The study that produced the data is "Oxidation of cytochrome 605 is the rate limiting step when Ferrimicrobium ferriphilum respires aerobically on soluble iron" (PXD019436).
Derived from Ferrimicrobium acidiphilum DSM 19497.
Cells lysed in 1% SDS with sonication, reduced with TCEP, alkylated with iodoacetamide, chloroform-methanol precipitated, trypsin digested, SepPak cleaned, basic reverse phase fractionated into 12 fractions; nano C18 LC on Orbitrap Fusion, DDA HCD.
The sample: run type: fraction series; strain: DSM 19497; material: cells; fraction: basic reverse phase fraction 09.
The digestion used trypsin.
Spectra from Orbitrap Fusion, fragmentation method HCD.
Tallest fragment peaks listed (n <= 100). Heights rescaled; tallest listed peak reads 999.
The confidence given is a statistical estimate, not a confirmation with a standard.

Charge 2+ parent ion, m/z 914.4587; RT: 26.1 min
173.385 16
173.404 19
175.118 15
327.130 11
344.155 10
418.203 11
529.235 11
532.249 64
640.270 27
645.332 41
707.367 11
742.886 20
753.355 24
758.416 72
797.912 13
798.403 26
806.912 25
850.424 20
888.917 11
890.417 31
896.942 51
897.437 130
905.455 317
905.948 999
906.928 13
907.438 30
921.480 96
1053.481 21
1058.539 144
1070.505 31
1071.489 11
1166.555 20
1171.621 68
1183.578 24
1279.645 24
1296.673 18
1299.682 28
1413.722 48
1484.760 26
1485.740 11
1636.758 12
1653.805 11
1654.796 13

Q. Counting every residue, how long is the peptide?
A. Residue count: 15.

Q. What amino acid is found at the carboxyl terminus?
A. R, arginine.

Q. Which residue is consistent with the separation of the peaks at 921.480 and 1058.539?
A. Here the gap is 137.059, a match for histidine (H) with its residue mass of 137.059.

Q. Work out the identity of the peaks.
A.
  175.118 y1
  327.130 b3-NH3
  344.155 b3
  418.203 y3
  529.235 b5
  532.249 y4
  640.270 b6-NH3
  645.332 y5
  707.367 y11^2+
  742.886 y12^2+
  753.355 b7-NH3
  758.416 y6
  797.912 y13-H2O^2+
  798.403 y13-NH3^2+
  806.912 y13^2+
  850.424 y14^2+
  890.417 b8-NH3
  905.455 precursor-H2O^2+
  905.948 precursor-NH3^2+
  907.438 b8
  921.480 y7
  1053.481 b9-NH3
  1058.539 y8
  1070.505 b9
  1166.555 b10-NH3
  1171.621 y9
  1183.578 b10
  1279.645 b11-NH3
  1296.673 b11
  1299.682 y10
  1413.722 y11
  1484.760 y12
  1636.758 b14-NH3
  1653.805 b14
  1654.796 b14 M+1

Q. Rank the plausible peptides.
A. QSQANQLHYLINNER
Estimated probability: 0.99

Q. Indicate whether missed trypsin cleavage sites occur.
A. Missed sites: 0.

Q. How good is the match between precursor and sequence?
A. Compared with the calculated m/z (914.4585), the error amounts to +0.3 ppm.